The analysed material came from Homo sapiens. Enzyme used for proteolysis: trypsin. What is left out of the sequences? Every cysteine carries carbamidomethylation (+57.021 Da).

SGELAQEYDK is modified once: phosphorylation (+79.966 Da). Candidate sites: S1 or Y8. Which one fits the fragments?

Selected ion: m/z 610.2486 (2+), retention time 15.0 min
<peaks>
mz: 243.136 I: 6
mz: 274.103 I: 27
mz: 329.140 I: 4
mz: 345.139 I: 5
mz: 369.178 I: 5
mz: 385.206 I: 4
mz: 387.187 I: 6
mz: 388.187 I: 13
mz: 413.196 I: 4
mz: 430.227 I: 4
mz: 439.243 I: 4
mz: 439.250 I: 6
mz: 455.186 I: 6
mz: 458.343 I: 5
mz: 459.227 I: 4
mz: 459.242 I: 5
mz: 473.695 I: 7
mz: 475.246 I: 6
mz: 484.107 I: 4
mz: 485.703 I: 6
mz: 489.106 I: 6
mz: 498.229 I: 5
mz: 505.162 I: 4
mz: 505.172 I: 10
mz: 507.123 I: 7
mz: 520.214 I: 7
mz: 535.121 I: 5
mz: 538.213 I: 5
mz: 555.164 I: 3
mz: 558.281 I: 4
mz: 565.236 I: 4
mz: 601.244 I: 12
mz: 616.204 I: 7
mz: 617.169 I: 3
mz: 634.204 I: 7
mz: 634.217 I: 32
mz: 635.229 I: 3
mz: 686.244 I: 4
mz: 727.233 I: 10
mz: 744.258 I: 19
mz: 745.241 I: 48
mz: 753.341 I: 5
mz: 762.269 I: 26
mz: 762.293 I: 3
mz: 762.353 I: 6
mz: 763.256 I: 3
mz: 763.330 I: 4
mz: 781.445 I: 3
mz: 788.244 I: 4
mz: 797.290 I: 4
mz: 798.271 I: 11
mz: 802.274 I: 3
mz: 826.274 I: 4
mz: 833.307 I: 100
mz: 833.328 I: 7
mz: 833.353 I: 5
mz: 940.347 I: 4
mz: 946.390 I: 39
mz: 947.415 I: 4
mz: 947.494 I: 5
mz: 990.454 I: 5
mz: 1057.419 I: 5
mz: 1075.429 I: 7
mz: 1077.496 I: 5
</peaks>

It sits on Y8: SGELAQEY[+79.9663]DK. Checked against y4 at 634.217, y6 at 833.307 and y7 at 946.390: Y8 fits, no fit for S1.

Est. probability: 99%
Peak assignments: 243.136: EL internal, 274.103: b3, 369.178: b4-H2O, 387.187: b4, 473.695: y7^2, 505.172: y3, 538.213: y8^2, 601.244: parent-H2O^2, 616.204: y4-H2O, 634.217: y4, 744.258: y5-H2O, 745.241: y5-NH3, 762.269: y5, 833.307: y6, 940.347: b8-H2O, 946.390: y7, 1057.419: y8-H2O, 1075.429: y8